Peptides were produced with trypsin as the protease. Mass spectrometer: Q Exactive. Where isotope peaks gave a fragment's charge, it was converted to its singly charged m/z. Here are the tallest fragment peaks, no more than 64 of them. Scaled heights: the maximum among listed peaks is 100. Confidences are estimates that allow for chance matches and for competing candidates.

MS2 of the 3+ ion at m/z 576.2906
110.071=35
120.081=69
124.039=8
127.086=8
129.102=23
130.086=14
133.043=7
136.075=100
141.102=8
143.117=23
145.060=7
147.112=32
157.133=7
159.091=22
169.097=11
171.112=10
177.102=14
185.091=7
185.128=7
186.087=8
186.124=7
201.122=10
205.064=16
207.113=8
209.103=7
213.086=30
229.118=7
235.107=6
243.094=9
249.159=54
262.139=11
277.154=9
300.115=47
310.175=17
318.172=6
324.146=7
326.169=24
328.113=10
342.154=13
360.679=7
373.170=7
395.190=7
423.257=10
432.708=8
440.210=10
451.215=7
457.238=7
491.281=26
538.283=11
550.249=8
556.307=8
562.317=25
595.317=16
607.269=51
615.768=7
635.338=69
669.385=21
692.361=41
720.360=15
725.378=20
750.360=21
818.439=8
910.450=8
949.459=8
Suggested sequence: GFHHAGISGLDPDLYK
Estimated probability: 99%
Lower-ranked matches: none close
Mods: none
Chemical formula: C79H115N21O23
Calculated monoisotopic mass: 1725.8475 Da
Mass error: +1.4 ppm
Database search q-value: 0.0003
Neutral mass: 1725.850 Da
Annotated peaks: {"y1": 147.112, "y2": 310.175, "y3": 423.257, "y4": 538.283, "y5": 635.338, "y5^2": 318.172, "y6": 750.360, "b3": 342.154, "b5": 550.249, "b6": 607.269, "b7": 720.360, "b7^2": 360.679, "b9^2": 432.708, "y1-H2O": 129.102, "y1-NH3": 130.086, "b3-H2O": 324.146, "b8-H2O^2": 395.190, "a2": 177.102, "a7": 692.361, "int(GI-CO)": 143.117, "int(SG)": 145.060, "int(GI)": 171.112, "int(DP-CO)": 185.091, "int(IS)": 201.122, "int(HA)": 209.103, "int(DP)": 213.086, "int(LD)": 229.118, "int(LY-CO)": 249.159, "int(LY)": 277.154, "int(LDP)": 326.169, "int(DPD)": 328.113, "int(SGLD)": 373.170, "imm(H)": 110.071, "imm(F)": 120.081, "imm(Y)": 136.075}